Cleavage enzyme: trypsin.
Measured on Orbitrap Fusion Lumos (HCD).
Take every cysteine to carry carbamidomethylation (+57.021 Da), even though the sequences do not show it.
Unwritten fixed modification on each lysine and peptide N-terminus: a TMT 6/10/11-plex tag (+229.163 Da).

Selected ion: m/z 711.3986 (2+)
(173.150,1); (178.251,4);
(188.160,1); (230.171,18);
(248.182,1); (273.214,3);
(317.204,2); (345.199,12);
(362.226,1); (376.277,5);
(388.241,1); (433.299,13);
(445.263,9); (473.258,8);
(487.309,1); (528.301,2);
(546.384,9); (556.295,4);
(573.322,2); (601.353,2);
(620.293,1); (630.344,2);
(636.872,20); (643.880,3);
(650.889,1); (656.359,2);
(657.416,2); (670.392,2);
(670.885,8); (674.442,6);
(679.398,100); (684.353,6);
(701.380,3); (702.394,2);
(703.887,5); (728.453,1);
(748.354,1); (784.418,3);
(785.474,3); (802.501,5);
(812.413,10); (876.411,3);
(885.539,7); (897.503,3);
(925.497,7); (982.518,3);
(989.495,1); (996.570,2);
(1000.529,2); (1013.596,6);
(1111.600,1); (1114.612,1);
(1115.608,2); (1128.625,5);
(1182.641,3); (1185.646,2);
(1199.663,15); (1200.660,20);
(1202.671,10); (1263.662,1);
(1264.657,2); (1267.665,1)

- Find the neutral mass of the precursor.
  Neutral mass = 2 × (m/z − 1.00728) = 1420.783 Da.

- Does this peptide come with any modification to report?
  Yes. Modification entry: oxidation on M3.

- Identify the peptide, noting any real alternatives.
  DQM(+15.99)QQLGK, 99%

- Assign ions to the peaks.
  679.398 parent-CH4SO++, 230.171 tag ion, 433.299 y2+, 345.199 b1+, 812.413 b5-CH4SO+, 546.384 y3+, 445.263 a2+, 473.258 b2+, 885.539 y6-CH4SO+, 925.497 b6-CH4SO+, 684.353 b4-CH4SO+, 674.442 y4+, 1013.596 y7-CH4SO+, 802.501 y5+, 376.277 y1+, 556.295 b3-CH4SO+, 982.518 b7-CH4SO+, 785.474 y5-NH3+, 876.411 b5+, 317.204 a1+, 702.394 parent-H2O++, 657.416 y4-NH3+, 620.293 b3+, 989.495 b6+, 748.354 b4+